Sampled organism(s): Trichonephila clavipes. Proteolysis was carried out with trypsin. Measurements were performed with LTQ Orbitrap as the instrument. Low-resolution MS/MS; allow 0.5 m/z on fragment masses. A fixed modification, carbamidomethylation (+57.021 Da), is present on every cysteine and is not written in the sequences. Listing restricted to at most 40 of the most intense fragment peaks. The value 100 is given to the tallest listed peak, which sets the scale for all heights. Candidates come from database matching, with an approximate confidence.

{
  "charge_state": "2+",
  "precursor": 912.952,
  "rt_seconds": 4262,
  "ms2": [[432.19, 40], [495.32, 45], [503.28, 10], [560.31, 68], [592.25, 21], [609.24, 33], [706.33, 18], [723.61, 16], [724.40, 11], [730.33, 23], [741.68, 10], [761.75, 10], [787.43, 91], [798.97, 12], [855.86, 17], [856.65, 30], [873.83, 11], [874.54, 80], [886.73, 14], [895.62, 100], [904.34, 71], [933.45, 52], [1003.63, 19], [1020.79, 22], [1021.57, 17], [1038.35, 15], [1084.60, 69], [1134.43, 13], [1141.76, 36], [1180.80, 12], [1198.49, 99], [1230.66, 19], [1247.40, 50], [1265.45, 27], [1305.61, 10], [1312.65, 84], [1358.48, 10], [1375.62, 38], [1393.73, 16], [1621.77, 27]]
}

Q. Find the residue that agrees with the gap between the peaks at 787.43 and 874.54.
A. Difference 87.11, in line with serine (S) (residue mass 87.03).

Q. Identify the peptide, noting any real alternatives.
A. GGGGGGGLNGGPLSGGLGAGGNGK
Match probability: 99%
Also possible: n/a

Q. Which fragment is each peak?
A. 1198.49 -> y15 | 787.43 -> y10 | 1312.65 -> y16 | 874.54 -> y11 | 904.34 -> parent-H2O²⁺ | 1084.60 -> y13 | 560.31 -> y7 | 933.45 -> b13-H2O | 495.32 -> b8-H2O | 432.19 -> y5 | 1375.62 -> b19-H2O | 1141.76 -> y14 | 609.24 -> b9-H2O | 1621.77 -> b22 | 730.33 -> y9 | 855.86 -> y22²⁺ | 1393.73 -> b19 | 1038.35 -> b14 | 798.97 -> y20²⁺ | 1305.61 -> b18-NH3 | 503.28 -> y6

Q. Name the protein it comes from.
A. Uncharacterized protein (TNCV_844411, A0A8X7BLG6), residues 106 to 129.